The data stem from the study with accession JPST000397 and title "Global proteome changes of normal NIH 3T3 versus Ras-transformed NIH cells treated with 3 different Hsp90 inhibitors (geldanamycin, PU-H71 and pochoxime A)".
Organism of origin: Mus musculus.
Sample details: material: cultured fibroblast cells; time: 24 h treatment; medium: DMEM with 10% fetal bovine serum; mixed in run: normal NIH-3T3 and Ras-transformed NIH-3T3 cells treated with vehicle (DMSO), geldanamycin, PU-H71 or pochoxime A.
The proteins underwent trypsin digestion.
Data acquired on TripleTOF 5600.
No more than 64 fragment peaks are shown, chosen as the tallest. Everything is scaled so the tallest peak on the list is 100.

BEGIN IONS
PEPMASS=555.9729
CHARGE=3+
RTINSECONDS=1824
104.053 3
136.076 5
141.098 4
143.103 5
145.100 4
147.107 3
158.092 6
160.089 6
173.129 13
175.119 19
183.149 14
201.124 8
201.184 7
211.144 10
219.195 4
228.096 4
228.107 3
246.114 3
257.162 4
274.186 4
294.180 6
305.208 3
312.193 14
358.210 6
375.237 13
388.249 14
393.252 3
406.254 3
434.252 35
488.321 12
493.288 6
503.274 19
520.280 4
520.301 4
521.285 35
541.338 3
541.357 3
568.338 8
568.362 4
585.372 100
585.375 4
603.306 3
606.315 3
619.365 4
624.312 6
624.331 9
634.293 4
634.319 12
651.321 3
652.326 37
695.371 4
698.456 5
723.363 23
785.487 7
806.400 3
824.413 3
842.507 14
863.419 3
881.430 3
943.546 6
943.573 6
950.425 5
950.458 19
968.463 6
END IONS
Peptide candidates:
1. (itraq8)-ESMATGSIPITVR | almost certain
Modified residues: an iTRAQ 8-plex tag on the N-terminus | Molecular formula: C64[13C]7H124N19[15N]O23S | Precursor error: -6.3 ppm | Share of listed intensity explained: 80% | Backbone bonds with an ion: 12 of 12 | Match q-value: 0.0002 | Organism: Mus musculus | Precursor neutral mass: 1664.897 Da
Fragment assignments:
ion	m/z
immonium M	104.05
y1-NH3	158.09
int. SI-CO	173.13
y1	175.12
int. IP-CO	183.15
int. SI	201.12
int. IP	211.14
y2-NH3	257.16
y2	274.19
int. PIT-H2O	294.18
int. PIT	312.19
y3-NH3	358.21
y3	375.24
y7++	393.25
a1	406.25
b1	434.25
y4	488.32
a2	493.29
b2-H2O	503.27
b2	521.29
y5-NH3	568.34
y5	585.37
a3	624.33
b3-H2O	634.32
b3	652.33
a4	695.37
y6	698.46
b4	723.36
y7	785.49
b5-H2O	806.40
b5	824.41
y8	842.51
b6-H2O	863.42
b6	881.43
y9	943.55
b7-H2O	950.46
b7	968.46